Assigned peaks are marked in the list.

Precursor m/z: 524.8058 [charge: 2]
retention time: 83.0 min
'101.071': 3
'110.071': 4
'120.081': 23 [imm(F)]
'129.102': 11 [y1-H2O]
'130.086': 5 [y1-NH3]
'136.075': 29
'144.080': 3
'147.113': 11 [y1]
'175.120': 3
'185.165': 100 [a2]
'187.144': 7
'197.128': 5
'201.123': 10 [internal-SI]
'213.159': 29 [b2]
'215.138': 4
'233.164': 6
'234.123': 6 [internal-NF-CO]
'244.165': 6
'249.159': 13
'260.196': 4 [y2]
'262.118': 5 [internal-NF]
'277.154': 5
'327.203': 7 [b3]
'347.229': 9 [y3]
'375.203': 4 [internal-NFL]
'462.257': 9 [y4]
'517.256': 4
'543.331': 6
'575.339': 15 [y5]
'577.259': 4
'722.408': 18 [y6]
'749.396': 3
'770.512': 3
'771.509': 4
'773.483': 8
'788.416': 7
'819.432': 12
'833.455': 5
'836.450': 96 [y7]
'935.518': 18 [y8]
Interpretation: LVNFLDSIK
Confidence: confident
Also possible: -
PTMs: none
Elemental formula: C49H81N11O14
Mass error: +0.6 ppm
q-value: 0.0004
Neutral mass: 1047.597 Da
Residues whose order the peaks leave open: none

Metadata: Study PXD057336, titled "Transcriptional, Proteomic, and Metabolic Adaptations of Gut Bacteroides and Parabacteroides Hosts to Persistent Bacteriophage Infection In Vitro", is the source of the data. Protease for the digest: trypsin. Instrument used: Orbitrap Exploris 480. Fragmentation used: HCD.